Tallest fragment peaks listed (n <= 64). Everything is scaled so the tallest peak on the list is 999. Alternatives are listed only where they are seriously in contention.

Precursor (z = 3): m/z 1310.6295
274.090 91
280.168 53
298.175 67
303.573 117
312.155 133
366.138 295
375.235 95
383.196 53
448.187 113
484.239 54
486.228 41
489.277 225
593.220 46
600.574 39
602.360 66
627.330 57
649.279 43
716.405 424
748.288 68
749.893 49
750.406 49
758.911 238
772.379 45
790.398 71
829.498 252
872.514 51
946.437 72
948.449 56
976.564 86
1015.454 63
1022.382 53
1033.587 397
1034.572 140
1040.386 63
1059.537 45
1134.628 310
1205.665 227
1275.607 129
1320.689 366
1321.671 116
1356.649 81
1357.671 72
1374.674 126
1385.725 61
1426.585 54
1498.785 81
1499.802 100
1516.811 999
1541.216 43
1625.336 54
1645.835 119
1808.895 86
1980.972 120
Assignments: 375.235 (y3); 489.277 (y4); 602.360 (y5); 716.405 (y6); 829.498 (y7); 976.564 (y8); 1033.587 (y9); 1134.628 (y10); 1205.665 (y11); 1320.689 (y12); 1516.811 (y14); 758.911 (y14 2+); 1645.835 (y15); 1808.895 (y16); 1980.972 (y18); 627.330 (b6); 790.398 (b7); 1275.607 (b11); 1374.674 (b12); 1498.785 (y14-H2O); 1499.802 (y14-NH3); 749.893 (y14-H2O 2+); 750.406 (y14-NH3 2+); 772.379 (b7-H2O); 1356.649 (b12-H2O); 1357.671 (b12-NH3); 280.168 (internal-SPL-H2O); 298.175 (internal-SPL); 312.155 (internal-PVD); 448.187 (internal-VSM[Oxidation]N); 484.239 (internal-PVDAT)
Suggested sequence: ESPLSLYNEELVSM[Oxidation]NVQGDYEPVDATGFININSLR (0.98)
Modifications: oxidation on M14 | Formula: C171H265N43O61S | Precursor mass error: -0.3 ppm | Matched intensity: 76% | Bond coverage: 18 of 34 | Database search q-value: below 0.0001 | Source protein: Argininosuccinate synthase (ASS1, P14568) | Residues: 364-398 | Observed mass: 3928.867 Da | Order not fixed by the main ion series: E1-L6, N8-L11, S13-Q17, G18-D19, P22-V23, S33-R35

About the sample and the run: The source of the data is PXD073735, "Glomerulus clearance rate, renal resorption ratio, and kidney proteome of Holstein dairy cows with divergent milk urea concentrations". The sample was prepared from Bos taurus. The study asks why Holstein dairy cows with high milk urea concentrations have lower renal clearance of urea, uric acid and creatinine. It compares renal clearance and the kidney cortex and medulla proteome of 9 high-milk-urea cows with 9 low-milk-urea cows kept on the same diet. Conditions of this sample: strain: German Holstein; material: kidney cortex and medulla; medium: total mixed ration, 15% crude protein. For digestion, trypsin was used. Source instrument: Q Exactive HF.